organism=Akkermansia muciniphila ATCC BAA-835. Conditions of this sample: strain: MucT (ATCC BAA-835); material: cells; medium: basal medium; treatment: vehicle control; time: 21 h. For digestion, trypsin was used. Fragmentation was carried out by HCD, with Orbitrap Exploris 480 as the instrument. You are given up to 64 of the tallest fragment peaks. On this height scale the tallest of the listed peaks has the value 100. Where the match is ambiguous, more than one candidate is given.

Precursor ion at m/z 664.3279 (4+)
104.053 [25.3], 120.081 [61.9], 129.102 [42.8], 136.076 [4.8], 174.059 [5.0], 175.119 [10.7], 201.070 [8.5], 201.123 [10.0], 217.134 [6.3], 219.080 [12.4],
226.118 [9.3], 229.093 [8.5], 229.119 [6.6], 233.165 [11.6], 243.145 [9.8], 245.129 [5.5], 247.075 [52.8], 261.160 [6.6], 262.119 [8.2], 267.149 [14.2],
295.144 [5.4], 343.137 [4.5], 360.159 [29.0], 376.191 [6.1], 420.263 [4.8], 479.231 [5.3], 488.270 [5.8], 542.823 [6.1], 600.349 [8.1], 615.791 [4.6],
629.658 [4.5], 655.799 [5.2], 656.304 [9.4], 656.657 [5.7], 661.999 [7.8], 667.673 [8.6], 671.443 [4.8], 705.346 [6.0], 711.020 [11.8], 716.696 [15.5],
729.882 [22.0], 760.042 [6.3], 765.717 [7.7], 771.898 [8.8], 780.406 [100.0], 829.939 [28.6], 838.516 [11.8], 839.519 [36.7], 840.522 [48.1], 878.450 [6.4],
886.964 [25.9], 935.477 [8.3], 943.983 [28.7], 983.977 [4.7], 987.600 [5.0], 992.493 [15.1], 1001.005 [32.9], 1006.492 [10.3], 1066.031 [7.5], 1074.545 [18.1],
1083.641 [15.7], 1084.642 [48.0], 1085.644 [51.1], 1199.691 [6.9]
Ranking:
- MDLFFNNNVTEGYKNHSQIARR - 0.90
Modified residues: none
Molecular formula: C115H176N36O35S
Precursor mass error: +0.2 ppm
Intensity explained: 60%
Backbone bonds with an ion: 10 of 21
Protein: Type II site-specific deoxyribonuclease (Amuc_1564, B2ULJ8)
Position in protein: 1-22
Taxon: Akkermansia muciniphila
Stretches of unproven order: M1-D2, E11-R21
Annotation: 104.05 = immonium M; 120.08 = immonium F; 136.08 = immonium Y; 175.12 = y1; 201.12 = VT internal; 219.08 = a2; 229.09 = NN internal; 229.12 = DL internal; 233.17 = LF-CO internal; 243.15 = KN internal; 247.08 = b2; 261.16 = LF internal; 262.12 = FN internal; 267.15 = FF-CO internal; 295.14 = FF internal; 343.14 = NNN internal; 360.16 = b3; 629.66 = y16³⁺; 667.67 = y17³⁺; 716.70 = y18³⁺; 729.88 = y12²⁺; 765.72 = y19³⁺; 771.90 = y13-NH3²⁺; 780.41 = y13²⁺; 829.94 = y14²⁺; 878.45 = y15-NH3²⁺; 886.96 = y15²⁺; 935.48 = y16-NH3²⁺; 943.98 = y16²⁺; 992.49 = y17-NH3²⁺; 1001.01 = y17²⁺; 1066.03 = y18-NH3²⁺; 1074.55 = y18²⁺